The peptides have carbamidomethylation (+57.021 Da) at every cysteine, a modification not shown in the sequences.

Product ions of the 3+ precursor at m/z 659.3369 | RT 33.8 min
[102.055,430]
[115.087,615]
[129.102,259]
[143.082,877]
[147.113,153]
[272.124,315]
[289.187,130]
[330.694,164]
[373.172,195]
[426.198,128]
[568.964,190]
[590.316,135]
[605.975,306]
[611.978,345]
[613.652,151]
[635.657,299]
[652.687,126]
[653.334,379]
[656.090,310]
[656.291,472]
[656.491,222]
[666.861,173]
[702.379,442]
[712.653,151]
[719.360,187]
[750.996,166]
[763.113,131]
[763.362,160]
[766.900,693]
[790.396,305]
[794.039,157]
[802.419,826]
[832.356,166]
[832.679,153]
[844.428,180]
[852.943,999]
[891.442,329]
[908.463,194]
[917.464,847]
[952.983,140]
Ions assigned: 147.11 (y1+ +K), 289.19 (y3+ +AA), 590.32 (y6+ +TAE), 719.36 (y7+ +E), 790.40 (y8+ +A), 891.44 (y9+ +T), 666.86 (y13++), 702.38 (y14++ +A), 766.90 (y15++ +E), 802.42 (y16++ +A), 852.94 (y17++ +T), 568.96 (y17+++), 917.46 (y18++ +E), 611.98 (y18+++), 952.98 (y19++ +A), 635.66 (y19+++), 143.08 (b2+ +AA), 272.12 (b3+ +E), 373.17 (b4+ +T), 129.10 (y1-H2O+), 844.43 (y17-NH3++), 908.46 (y18-H2O++), 426.20 (b5-H2O+), 115.09 (a2+), 653.33 (parent-H2O+++), 102.06 (imm(E))
Best hit: AAETAEAAKNKTAETAEAAK
Confidence in the match: secure
Mods: none | Theoretical neutral mass: 1974.9858 Da | Matched intensity: 77% | Cleavages seen: 13 of 19 | Stretches of unproven order: A8-K11, T15-E17

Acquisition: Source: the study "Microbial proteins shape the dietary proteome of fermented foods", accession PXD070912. The sample: material: tempeh; extract: SDS lysate, S-Trap tryptic peptides. Digestion of the proteins employed trypsin. Setup: Orbitrap Exploris 480, HCD.